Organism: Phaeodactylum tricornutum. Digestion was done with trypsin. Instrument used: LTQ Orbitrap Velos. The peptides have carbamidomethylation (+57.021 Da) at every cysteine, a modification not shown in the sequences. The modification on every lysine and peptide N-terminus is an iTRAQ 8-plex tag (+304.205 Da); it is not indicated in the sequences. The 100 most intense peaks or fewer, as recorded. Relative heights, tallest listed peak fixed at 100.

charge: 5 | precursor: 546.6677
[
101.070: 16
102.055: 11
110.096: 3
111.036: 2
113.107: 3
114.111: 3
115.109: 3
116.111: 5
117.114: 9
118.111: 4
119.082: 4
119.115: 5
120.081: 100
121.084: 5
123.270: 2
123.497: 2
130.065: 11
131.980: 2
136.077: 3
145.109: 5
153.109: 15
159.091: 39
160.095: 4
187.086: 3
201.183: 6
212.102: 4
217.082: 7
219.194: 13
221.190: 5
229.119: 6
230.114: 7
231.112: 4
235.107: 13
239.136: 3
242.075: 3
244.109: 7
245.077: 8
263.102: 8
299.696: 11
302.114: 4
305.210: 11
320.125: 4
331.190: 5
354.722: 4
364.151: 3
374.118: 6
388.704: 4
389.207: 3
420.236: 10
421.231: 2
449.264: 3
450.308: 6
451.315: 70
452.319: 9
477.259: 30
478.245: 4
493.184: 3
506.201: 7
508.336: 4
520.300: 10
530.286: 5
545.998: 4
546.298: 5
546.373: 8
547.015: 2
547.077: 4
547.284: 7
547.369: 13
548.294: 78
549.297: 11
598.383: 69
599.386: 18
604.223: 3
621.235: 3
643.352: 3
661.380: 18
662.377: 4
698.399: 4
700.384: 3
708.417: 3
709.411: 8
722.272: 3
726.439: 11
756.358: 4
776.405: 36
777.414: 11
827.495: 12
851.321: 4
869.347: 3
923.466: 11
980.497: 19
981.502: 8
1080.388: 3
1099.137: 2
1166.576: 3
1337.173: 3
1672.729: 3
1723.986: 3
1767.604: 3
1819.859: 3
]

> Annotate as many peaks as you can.
* 451.315 = y1 +K
* 598.383 = y2 +F
* 299.696 = y2 2+
* 726.439 = y3 +Q
* 827.495 = y4 +T
* 420.236 = b1 +N(deam)
* 477.259 = b2 +G
* 548.294 = b3 +A
* 661.380 = b4 +I
* 776.405 = b5 +D
* 923.466 = b6 +F
* 980.497 = b7 +G
* 1166.576 = b8 +W
* 709.411 = y3-NH3
* 530.286 = b3-H2O
* 449.264 = a2
* 520.300 = a3
* 212.102 = TQ-H2O internal
* 217.082 = DT internal
* 229.119 = ID internal
* 230.114 = TQ internal
* 235.107 = DF-CO internal
* 244.109 = GW internal
* 245.077 = DE internal
* 263.102 = DF internal
* 302.114 = WD internal
* 320.125 = DFG internal
* 364.151 = DTF internal
* 374.118 = DEE internal
* 506.201 = DFGW internal
* 101.070 = imm. Q
* 102.055 = imm. E
* 159.091 = imm. W
* 305.210 = whole tag
* 113.107 = reporter ion
* 114.111 = reporter ion
* 115.109 = reporter ion
* 116.111 = reporter ion
* 117.114 = reporter ion
* 118.111 = reporter ion
* 119.115 = reporter ion
* 160.095 = imm. W isotope
* 452.319 = y1 isotope
* 549.297 = b3 isotope
* 599.386 = y2 isotope
* 777.414 = b5 isotope
* 981.502 = b7 isotope

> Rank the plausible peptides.
N(deam)GAIDFGWDTFDEETQFK - high